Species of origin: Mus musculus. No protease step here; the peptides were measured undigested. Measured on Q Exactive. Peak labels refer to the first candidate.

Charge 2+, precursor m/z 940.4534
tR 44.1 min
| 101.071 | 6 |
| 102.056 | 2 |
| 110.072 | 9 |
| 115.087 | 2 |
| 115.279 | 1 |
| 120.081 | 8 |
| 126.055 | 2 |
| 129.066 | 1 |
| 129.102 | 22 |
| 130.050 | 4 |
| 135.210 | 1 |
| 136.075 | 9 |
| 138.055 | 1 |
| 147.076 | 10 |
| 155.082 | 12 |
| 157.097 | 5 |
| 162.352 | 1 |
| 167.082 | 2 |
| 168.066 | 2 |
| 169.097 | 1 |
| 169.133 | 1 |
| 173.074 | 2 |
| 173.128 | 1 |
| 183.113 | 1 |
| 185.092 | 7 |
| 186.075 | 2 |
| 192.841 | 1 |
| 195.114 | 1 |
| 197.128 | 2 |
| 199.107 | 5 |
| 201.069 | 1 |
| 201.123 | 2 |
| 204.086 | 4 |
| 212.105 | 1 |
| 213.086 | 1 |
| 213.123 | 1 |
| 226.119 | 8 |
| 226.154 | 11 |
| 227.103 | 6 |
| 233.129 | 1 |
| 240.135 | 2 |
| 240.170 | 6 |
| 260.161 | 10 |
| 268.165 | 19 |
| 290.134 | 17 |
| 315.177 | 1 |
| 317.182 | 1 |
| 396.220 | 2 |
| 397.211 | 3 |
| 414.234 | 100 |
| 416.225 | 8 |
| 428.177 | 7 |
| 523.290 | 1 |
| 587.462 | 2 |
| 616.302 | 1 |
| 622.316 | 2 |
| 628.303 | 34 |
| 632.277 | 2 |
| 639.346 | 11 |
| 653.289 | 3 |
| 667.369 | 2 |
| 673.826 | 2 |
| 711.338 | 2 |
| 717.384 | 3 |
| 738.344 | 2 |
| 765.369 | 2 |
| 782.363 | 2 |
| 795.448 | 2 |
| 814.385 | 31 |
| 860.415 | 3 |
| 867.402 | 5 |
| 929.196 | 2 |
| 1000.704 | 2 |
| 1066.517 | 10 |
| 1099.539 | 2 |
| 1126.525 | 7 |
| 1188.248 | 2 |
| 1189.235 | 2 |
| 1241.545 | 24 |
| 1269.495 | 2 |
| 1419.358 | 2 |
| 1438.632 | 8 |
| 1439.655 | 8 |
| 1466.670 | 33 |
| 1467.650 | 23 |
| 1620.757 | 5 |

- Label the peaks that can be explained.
  147.076 = y1+; 260.161 = y2+; 317.182 = y3+; 414.234 = y4+; 639.346 = y6+; 1066.517 = y10+; 315.177 = b3+; 416.225 = b4+; 628.303 = b6+; 814.385 = b7+; 1126.525 = b10+; 1241.545 = b11+; 1466.670 = b13+; 782.363 = b14++; 129.066 = y1-H2O+; 130.050 = y1-NH3+; 397.211 = y4-NH3+; 622.316 = y6-NH3+; 155.082 = int. PG; 157.097 = int. PS-CO; 167.082 = int. PS-H2O; 185.092 = int. PS; 199.107 = int. TP; 213.086 = int. PD; 226.119 = int. PQ; 268.165 = int. PGL; 428.177 = int. PSQD; 653.289 = int. PSQDPQ; 101.071 = imm Q

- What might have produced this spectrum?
  RASTPDWPSQDPQPGLQ 99%

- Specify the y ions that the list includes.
  y1, y2, y3, y4, y6 and y10.

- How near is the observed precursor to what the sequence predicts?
  Against the calculated m/z of 940.4503, the error is +3.3 ppm.

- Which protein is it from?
  Mitotic interactor and substrate of PLK1 (Misp, Q9D279), residues 344 to 360.

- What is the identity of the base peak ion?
  At m/z 414.234: y4+, corresponding to the last 4 residues (PGLQ), charge 1+.